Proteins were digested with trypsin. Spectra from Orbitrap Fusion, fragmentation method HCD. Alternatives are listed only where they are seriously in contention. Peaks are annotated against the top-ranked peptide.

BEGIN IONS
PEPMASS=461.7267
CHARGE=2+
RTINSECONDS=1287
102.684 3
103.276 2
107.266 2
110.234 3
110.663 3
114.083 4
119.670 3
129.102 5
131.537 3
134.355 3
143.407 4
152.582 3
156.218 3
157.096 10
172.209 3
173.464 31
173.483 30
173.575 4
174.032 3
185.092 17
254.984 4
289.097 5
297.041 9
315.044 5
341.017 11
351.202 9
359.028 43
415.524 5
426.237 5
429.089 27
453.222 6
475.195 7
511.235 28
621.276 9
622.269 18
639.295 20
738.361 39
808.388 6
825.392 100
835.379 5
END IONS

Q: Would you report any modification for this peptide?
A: Yes. Mods: carbamidomethylation on C5.

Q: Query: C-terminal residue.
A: Lysine, symbol K.

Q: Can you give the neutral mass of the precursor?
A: Mass (neutral) 921.439 Da, computed as (m/z − 1.00728) × 2.

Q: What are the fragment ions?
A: 351.202 is y3+ +FGK | 511.235 is y4+ +C[+57.0215] | 639.295 is y5+ +Q | 738.361 is y6+ +V | 825.392 is y7+ +S | 185.092 is b2+ +PS | 129.102 is y1-H2O+ | 622.269 is y5-NH3+ | 157.096 is a2+ | 289.097 is internal QC[+57.0215] | 475.195 is internal SVQC[+57.0215]

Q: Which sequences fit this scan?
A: PSVQC[+57.0215]FGK [0.99]